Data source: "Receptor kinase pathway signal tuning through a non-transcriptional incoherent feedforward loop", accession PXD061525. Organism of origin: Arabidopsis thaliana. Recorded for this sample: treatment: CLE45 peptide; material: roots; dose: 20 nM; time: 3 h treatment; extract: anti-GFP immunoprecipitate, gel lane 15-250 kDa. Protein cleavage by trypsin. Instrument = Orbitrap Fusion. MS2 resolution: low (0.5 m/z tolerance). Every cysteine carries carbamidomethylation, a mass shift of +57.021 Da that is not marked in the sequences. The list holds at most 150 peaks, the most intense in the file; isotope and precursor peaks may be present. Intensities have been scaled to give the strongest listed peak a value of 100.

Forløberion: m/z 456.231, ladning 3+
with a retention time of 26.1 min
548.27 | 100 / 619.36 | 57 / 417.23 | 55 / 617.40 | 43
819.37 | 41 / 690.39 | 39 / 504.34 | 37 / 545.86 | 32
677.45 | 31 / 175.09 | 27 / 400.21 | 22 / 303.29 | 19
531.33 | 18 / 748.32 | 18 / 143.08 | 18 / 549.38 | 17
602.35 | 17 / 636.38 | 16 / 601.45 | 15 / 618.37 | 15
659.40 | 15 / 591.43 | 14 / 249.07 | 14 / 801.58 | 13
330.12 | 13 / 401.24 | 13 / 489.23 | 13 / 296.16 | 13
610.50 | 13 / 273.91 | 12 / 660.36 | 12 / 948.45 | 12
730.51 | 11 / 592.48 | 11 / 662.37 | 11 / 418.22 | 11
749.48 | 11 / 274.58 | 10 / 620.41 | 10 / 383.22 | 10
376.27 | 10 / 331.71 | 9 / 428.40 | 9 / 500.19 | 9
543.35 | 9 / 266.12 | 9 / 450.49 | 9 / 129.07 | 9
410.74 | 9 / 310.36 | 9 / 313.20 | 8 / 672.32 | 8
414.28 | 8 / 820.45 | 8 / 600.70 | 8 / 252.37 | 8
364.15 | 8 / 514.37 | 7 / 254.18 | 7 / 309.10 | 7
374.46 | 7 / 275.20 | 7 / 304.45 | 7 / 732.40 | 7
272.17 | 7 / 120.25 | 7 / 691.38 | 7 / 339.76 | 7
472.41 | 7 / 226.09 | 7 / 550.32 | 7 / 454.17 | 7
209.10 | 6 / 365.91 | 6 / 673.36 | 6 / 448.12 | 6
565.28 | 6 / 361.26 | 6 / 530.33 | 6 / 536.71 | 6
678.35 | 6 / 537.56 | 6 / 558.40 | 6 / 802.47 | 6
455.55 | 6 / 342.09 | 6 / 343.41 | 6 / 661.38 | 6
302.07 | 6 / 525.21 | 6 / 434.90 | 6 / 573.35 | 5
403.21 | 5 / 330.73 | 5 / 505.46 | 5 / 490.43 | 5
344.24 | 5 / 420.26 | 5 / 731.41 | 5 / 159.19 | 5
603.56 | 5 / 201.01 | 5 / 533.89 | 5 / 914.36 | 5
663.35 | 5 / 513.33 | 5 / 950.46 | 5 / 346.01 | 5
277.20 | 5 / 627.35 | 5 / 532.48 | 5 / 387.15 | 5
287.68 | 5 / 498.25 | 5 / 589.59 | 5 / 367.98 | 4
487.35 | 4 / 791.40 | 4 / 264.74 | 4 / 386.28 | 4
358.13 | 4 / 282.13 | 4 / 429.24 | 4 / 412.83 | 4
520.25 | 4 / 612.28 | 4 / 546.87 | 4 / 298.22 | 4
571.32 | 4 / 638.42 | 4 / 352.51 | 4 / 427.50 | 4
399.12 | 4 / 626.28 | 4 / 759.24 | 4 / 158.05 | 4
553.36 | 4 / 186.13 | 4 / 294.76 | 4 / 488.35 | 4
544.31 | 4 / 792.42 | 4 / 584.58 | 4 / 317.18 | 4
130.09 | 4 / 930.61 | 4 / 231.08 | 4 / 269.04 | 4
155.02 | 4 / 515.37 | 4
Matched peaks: y(1)-H2O (129.07), y(4)-H2O (500.19), y(5)++ or b(5)++ (310.36), b(6) or y(6) (748.32), p-H2O+++ (450.49)
Peptide call: EIKTM(+15.99)ETEIEK
Match probability: 0.55
Next best: EDPSYRSIDKR isolated at M+1 (0.10)
More than one sequence is compatible with the scan.
Observed mass: 1365.671 Da